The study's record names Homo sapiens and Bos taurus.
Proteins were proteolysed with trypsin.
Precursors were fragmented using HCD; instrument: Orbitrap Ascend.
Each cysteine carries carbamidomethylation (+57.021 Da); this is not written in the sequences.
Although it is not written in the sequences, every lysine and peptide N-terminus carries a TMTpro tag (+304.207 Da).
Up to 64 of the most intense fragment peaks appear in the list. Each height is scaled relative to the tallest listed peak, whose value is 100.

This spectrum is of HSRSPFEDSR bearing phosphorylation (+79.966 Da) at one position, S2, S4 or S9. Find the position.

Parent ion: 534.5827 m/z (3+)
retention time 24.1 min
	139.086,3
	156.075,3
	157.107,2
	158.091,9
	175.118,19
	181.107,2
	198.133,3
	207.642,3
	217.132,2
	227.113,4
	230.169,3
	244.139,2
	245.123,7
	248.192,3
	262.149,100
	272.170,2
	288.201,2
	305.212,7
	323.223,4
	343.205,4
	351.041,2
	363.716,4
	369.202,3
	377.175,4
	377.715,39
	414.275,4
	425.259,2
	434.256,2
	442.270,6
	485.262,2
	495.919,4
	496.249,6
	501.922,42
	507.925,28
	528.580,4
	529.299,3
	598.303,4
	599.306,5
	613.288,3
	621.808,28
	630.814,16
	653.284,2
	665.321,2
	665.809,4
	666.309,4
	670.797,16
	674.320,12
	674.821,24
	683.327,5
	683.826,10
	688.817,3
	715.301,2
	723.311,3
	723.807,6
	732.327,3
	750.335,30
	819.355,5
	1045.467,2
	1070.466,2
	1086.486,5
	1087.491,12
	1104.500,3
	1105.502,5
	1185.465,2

Site assignment: S4 (HSRS(+79.97)PFEDSR). The signal assigned to b3++ at 343.205 and b2 at 529.299 is compatible with S4 and not with S2. With the modification on S4 there is a fit to y2 at 262.149, b8++ at 670.797 and y6 at 750.335; with it on S9 there is not.

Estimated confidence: 0.99
Marked peaks:
  175.118 y1
  262.149 y2
  377.175 y3
  653.284 y5
  750.335 y6
  442.270 b1
  529.299 b2
  343.205 b3++
  613.288 b7++
  670.797 b8++
  157.107 y1-H2O
  158.091 y1-NH3
  244.139 y2-H2O
  245.123 y2-NH3
  732.327 y6-H2O
  819.355 y7-H3PO4
  377.715 b4-H3PO4++
  621.808 b8-H3PO4++
  665.321 b9-H3PO4++
  414.275 a1
  501.922 precursor-H3PO4+++
  528.580 precursor-H2O+++
  305.212 cleaved tag